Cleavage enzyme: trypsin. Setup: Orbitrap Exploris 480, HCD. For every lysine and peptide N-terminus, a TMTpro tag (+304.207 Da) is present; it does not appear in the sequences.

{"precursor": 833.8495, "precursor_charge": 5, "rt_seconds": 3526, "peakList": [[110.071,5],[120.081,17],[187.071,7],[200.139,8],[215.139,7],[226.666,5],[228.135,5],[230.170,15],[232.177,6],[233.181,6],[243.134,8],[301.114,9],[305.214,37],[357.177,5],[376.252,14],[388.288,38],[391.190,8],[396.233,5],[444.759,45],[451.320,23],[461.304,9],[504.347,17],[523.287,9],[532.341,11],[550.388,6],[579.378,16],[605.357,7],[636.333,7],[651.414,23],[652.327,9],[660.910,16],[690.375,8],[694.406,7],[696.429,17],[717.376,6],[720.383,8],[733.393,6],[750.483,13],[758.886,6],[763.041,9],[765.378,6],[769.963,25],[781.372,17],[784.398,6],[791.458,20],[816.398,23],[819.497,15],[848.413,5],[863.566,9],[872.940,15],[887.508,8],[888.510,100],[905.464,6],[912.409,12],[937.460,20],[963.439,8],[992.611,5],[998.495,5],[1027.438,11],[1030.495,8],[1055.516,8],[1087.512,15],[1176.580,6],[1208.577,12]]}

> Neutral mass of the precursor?
4164.211 Da, the result of (m/z minus 1.00728) times 5.

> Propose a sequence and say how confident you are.
* AM[+15.9949]EEMNGKDLEGENIEIVFAKPPDQK, probability 98%

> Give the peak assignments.
  451.32 y1
  579.38 y2
  694.41 y3
  791.46 y4
  396.23 y4²⁺
  888.51 y5
  444.76 y5²⁺
  660.91 y6²⁺
  696.43 y7²⁺
  769.96 y8²⁺
  819.50 y9²⁺
  376.25 b1
  523.29 b2
  652.33 b3
  781.37 b4
  912.41 b5
  717.38 b4-CH4SO
  848.41 b5-CH4SO
  187.07 internal EG
  200.14 internal NI-CO
  215.14 internal LE-CO
  228.14 internal NI
  243.13 internal LE
  301.11 internal GEN
  357.18 internal ENI
  504.35 internal AK
  605.36 internal GKD
  651.41 internal FAK
  750.48 internal VFAK
  120.08 immonium F
  305.21 whole tag

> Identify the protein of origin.
Heterogeneous nuclear ribonucleoprotein Q (SYNCRIP, O60506), residues 387 to 412.